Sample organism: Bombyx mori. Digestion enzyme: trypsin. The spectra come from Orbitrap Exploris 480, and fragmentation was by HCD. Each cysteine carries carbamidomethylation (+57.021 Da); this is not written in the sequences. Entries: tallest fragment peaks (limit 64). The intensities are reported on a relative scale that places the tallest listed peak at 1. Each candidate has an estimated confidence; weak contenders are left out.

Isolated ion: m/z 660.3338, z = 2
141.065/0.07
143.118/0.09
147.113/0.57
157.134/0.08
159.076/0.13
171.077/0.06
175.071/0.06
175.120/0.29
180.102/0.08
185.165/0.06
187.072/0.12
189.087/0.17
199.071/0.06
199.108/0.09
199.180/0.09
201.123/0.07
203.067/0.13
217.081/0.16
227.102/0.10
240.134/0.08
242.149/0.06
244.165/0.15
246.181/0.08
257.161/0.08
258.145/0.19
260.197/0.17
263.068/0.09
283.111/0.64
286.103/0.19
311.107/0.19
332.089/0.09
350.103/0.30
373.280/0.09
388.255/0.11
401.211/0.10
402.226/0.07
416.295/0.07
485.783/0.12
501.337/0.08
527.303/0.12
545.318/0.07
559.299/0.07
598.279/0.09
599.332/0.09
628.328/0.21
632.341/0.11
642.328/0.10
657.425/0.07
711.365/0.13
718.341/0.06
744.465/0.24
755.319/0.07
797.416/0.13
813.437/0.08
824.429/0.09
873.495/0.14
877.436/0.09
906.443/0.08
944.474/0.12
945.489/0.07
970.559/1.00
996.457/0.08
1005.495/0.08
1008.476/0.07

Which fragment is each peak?
y1 147.113, y2 260.197, y3 373.280, y4 501.337, y6 657.425, y7 744.465, y8 873.495, y9 970.559, y9++ 485.783, y10++ 559.299, b2 203.067, b3 350.103, y10-CH4SO++ 527.303, b3-CH4SO 286.103, b3-H2O 332.089, b8-CH4SO 755.319, b10-CH4SO 996.457, a2 175.071, p-CH4SO++ 628.328, internal PESGVQ 598.279

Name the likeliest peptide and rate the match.
- SDM(ox)PESGVQLLK - 90%

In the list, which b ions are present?
b2 and b3.

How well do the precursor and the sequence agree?
Theory gives m/z 660.3292; the error is then +7.0 ppm.

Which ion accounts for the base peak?
m/z 970.559 is assigned as y9, that is, the last 9 residues (PESGVQLLK), charge 1+.

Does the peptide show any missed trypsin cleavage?
None were missed.